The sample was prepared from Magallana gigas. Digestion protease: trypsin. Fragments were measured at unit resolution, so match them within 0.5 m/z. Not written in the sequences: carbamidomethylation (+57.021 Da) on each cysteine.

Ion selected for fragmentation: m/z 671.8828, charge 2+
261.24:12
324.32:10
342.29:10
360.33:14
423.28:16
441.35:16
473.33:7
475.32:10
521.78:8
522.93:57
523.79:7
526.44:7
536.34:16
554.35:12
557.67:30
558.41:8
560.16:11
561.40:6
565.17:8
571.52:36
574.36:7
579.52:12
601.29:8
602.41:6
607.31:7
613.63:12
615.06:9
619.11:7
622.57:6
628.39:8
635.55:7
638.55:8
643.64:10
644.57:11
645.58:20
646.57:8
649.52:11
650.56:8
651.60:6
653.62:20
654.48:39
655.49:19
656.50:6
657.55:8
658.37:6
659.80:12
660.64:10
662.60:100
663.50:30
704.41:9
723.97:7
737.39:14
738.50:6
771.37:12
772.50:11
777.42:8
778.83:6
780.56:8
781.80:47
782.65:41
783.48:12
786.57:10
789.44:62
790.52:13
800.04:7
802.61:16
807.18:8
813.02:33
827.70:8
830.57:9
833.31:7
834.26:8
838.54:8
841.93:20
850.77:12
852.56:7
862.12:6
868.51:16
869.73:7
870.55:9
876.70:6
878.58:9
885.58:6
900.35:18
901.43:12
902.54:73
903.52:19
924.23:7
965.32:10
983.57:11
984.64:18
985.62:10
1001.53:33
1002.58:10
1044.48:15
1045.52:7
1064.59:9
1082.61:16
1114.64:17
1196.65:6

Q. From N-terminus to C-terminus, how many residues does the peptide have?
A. Residue count: 12.

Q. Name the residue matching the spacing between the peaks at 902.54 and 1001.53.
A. The separation is 98.99, consistent with valine (V) at residue mass 99.07.

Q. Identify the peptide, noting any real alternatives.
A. EVIVLDNSLVNK
Assignment confidence: confident
Alternative assignments: none close

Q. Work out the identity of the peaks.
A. 261.24 y(2), 360.33 y(3), 473.33 y(4), 789.44 y(7), 902.54 y(8), 1001.53 y(9), 1114.64 y(10), 557.67 y(10)++, 607.31 y(11)++, 441.35 b(4), 554.35 b(5), 870.55 b(8), 983.57 b(9), 1082.61 b(10), 1196.65 b(11), 885.58 y(8)-NH3, 423.28 b(4)-H2O, 536.34 b(5)-H2O, 852.56 b(8)-H2O, 1064.59 b(10)-H2O, 526.44 a(5), 342.29 b(3) or y(3)-H2O, 662.60 prec-H2O++, 790.52 y(7) isotope, 903.52 y(8) isotope, 1002.58 y(9) isotope

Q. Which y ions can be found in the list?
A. y2, y3, y4, y7, y8, y9, y10 and y11.